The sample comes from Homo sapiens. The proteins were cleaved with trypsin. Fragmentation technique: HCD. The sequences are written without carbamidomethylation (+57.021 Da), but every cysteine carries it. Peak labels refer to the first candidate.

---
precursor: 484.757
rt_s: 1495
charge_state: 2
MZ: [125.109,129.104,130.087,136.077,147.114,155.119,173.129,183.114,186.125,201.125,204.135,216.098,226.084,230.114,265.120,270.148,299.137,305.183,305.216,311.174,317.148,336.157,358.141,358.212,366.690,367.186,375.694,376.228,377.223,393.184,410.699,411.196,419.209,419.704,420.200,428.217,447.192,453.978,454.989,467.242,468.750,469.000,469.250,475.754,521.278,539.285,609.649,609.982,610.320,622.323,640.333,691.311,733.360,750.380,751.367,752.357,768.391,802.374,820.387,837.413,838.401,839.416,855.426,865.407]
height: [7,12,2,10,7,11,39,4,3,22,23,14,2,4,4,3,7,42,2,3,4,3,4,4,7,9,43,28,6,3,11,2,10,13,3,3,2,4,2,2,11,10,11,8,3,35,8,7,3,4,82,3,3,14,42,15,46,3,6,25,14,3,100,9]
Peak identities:
147.114	y(1)
204.135	y(2)
305.183	y(3)
539.285	y(5)
270.148	y(5)^2
640.333	y(6)
768.391	y(7)
855.426	y(8)
428.217	y(8)^2
201.125	b(2)
129.104	y(1)-H2O
130.087	y(1)-NH3
186.125	y(2)-H2O
358.212	y(4)-H2O
521.278	y(5)-H2O
622.323	y(6)-H2O
750.380	y(7)-H2O
751.367	y(7)-NH3
375.694	y(7)-H2O^2
837.413	y(8)-H2O
838.401	y(8)-NH3
419.209	y(8)-H2O^2
419.704	y(8)-NH3^2
183.114	b(2)-H2O
311.174	b(3)-H2O
173.129	a(2)
475.754	parent-H2O^2
216.098	internal SQ
230.114	internal QT
265.120	internal TY
299.137	internal SQT-H2O
317.148	internal SQT
336.157	internal TYA
136.077	imm Y
Proposed sequence: LSQTYATGK
Certainty: very strong, 99%
Modified residues: none; Theoretical neutral mass: 967.4975 Da; Share of listed intensity explained: 77%; Protein match: Homeobox protein Hox-D10 (HOXD10, P28358); Residues: 154-162; Species: Homo sapiens; Order taken from the database: Y5-A6